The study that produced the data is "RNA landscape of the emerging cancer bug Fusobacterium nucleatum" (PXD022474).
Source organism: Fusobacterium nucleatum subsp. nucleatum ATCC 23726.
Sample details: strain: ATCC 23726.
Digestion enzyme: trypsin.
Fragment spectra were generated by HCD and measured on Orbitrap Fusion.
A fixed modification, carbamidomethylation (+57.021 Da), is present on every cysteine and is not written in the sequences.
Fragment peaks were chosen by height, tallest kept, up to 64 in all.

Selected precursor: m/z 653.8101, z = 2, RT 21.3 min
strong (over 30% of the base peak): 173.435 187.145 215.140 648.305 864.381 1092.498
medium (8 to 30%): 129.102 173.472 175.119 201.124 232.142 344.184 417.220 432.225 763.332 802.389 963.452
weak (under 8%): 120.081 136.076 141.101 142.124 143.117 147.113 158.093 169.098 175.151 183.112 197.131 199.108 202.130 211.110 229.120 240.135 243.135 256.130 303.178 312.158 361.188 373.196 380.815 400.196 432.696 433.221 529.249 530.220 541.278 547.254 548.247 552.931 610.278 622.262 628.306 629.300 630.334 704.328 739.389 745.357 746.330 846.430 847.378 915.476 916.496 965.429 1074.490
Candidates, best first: {"TIEVTN[+0.9840]TDAEGR": 0.99}
Modifications: deamidation on N6; Formula: C52H87N15O24; Calculated mass: 1305.6048 Da; Intensity explained: 67%; Cleavages seen: 10 of 11; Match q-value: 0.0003; Protein: Probable cytosol aminopeptidase (pepA, Q8RHT8); Position in protein: 319-330; Taxon: Fusobacterium nucleatum; Order not shown by the fragments: T1-I2
What each peak is: y1-NH3 (158.09); y1 (175.12); a2 (187.15); b2-H2O (197.13); int(VT) (201.12); int(VT) isotope (202.13); int(EV-H2O) (211.11); b2 (215.14); int(EV) (229.12); y2 (232.14); b3 (344.18); y3 (361.19); y4 (432.23); y8++ (432.70); y5-H2O (529.25); y5 (547.25); y6 (648.31); y7 (763.33); y8 (864.38); y9 (963.45); y10-H2O (1074.49); y10 (1092.50)